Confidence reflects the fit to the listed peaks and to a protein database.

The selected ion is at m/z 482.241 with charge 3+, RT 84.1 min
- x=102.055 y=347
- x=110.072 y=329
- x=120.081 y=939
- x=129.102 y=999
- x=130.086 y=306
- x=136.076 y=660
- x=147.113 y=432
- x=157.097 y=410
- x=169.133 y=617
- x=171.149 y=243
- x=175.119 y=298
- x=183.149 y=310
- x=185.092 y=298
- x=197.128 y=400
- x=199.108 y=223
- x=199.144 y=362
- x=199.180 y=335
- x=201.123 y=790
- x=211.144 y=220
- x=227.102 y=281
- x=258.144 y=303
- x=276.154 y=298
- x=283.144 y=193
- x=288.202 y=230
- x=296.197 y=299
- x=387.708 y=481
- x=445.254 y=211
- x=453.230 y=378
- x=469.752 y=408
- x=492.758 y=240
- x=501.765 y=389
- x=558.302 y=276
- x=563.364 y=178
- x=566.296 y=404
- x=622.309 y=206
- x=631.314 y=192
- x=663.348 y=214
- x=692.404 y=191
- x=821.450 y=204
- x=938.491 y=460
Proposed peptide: SPEFYEEFKLR (near certain)
Elemental formula: C68H97N15O20 | Cleavages seen: 9 of 10 | Order not shown by the fragments: F8-K9
Labelled peaks: 120.081 Imm-F, 136.076 Imm-Y, 157.097 a2, 566.296 y8++, 453.230 y10+++, 102.055 Imm-E, 175.119 y1, 185.092 b2, 492.758 y7++, 288.202 y2, 622.309 y9-NH3++, 821.450 y6, 692.404 y5, 563.364 y4

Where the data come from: Source species: Mus musculus. Recorded for this sample: strain: E14 embryonic stem cells; material: nuclear extract; genotype: endogenous N-terminal FLAG-HA-tagged Kat6b; treatment: FLAG affinity purification, bait KAT6B; extract: anti-FLAG pull-down eluate, in-gel trypsin digest. Protein cleavage by trypsin. The instrument was Orbitrap Fusion Lumos, and the fragmentation method was HCD.